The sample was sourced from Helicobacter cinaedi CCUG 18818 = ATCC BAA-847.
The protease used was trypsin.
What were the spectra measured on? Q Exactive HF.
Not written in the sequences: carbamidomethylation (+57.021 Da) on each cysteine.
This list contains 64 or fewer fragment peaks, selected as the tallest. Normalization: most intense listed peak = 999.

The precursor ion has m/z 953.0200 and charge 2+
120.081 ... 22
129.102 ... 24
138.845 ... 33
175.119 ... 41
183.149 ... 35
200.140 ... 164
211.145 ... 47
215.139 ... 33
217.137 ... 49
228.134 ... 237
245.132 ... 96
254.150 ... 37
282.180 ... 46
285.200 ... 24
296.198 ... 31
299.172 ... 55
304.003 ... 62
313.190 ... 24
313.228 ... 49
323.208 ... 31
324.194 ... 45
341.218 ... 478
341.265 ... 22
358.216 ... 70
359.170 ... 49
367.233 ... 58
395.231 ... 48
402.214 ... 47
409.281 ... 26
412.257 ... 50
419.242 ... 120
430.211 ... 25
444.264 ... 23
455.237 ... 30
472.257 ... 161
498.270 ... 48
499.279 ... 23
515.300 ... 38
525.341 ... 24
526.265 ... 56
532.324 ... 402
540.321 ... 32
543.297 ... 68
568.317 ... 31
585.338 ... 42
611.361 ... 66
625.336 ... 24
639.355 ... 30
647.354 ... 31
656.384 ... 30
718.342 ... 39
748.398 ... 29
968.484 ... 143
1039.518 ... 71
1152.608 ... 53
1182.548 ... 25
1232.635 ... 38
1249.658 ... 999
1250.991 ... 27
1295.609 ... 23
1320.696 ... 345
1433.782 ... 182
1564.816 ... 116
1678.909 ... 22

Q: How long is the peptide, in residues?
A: 17 amino acid residues.

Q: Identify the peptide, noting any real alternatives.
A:
1) NLLMLAPLAGYTDLPFR - 0.99

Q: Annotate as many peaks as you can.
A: 175.119 [y1 +R], 419.242 [y3 +PF], 532.324 [y4 +L], 647.354 [y5 +D], 748.398 [y6 +T], 968.484 [y8 +GY], 1039.518 [y9 +A], 1152.608 [y10 +L], 1249.658 [y11 +P], 625.336 [y11++], 1320.696 [y12 +A], 1433.782 [y13 +L], 1564.816 [y14 +M], 228.134 [b2 +NL], 341.218 [b3 +L], 472.257 [b4 +M], 585.338 [b5 +L], 656.384 [b6 +A], 402.214 [y3-NH3], 515.300 [y4-NH3], 1232.635 [y11-NH3], 323.208 [b3-H2O], 324.194 [b3-NH3], 455.237 [b4-NH3], 568.317 [b5-NH3], 639.355 [b6-NH3], 200.140 [a2], 313.228 [a3], 444.264 [a4], 183.149 [internal PL-CO], 211.145 [internal PL], 217.137 [internal LM-CO], 245.132 [internal LM], 282.180 [internal LAP], 358.216 [internal LLM], 120.081 [immonium F]